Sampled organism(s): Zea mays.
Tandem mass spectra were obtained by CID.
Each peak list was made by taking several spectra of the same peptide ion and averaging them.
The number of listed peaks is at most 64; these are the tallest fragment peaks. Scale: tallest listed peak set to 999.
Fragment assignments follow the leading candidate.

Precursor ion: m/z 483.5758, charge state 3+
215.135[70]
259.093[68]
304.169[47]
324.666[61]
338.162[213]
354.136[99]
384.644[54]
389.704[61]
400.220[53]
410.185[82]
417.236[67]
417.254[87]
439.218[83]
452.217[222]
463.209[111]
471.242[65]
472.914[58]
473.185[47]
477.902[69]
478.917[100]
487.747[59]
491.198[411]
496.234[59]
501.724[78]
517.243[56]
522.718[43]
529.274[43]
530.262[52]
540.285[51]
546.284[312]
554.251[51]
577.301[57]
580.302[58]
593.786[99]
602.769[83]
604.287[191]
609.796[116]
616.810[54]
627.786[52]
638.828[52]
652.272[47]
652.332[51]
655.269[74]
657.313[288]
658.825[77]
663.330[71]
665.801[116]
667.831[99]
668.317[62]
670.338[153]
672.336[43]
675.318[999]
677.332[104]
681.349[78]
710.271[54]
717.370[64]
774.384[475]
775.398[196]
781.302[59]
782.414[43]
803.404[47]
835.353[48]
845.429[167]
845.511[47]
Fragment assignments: 675.318: b6 | 774.384: b7 | 491.198: b4 | 546.284: y4 | 657.313: b6-H2O | 452.217: b8++ | 338.162: b6++ | 775.398: b7 isotope | 604.287: b5 | 845.429: y7 | 463.209: a4 | 354.136: b3 | 658.825: y11-NH3++ | 477.902: p-NH3+++ | 259.093: EE internal | 417.236: y3 | 471.242: y8-NH3++ | 616.810: y10++ | 400.220: y3-NH3 | 473.185: b4-H2O
Leading candidate: DTHHIAVEELER 0.99
Modified residues: none | Elemental formula: C61H97N19O22 | Monoisotopic mass: 1447.7056 Da | Bonds covered: 8 of 11